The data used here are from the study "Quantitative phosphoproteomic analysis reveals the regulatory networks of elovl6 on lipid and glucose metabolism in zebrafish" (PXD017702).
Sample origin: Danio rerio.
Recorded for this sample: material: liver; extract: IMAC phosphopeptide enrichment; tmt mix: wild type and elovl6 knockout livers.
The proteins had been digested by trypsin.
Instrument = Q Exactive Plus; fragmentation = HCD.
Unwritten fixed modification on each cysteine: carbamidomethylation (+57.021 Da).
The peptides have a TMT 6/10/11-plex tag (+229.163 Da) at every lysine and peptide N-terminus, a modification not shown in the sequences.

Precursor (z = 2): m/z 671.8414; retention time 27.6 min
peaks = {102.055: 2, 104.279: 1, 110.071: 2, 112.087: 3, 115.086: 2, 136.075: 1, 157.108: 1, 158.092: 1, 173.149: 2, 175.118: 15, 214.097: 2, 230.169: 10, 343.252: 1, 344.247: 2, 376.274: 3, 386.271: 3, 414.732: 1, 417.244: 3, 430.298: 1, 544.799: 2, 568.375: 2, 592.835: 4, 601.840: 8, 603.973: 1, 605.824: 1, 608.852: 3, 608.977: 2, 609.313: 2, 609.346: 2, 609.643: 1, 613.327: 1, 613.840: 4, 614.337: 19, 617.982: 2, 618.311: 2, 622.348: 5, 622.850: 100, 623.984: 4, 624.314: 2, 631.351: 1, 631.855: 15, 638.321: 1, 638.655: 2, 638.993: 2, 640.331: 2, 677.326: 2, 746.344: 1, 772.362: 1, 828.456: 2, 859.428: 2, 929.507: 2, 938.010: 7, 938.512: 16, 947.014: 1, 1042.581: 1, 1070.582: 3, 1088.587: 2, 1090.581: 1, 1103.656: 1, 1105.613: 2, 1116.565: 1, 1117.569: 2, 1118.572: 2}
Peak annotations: 175.118 (y1+ +R), 417.244 (y3+ +IE), 677.326 (y5+ +ME), 386.271 (b1+ +R), 157.108 (y1-H2O+), 158.092 (y1-NH3+), 746.344 (y6-H3PO4+), 859.428 (y7-H3PO4+), 568.375 (b3-H3PO4+), 828.456 (b5-H3PO4+), 414.732 (b5-H3PO4++), 1070.582 (b7-H3PO4+), 622.850 (precursor-H3PO4++), 102.055 (imm E), 112.087 (imm R-NH3), 230.169 (whole tag)
Leading candidate: RLS[+79.9663]MEIER
P(correct): 99%
Mods: phosphorylation on S3
Calculated mass: 1341.6679 Da
Precursor error: +0.3 ppm
Bond coverage: 4 of 7
Protein: Merlin (nf2b, Q6Q413)
Residues whose order the peaks leave open: L2-S3, M4-E5, I6-E7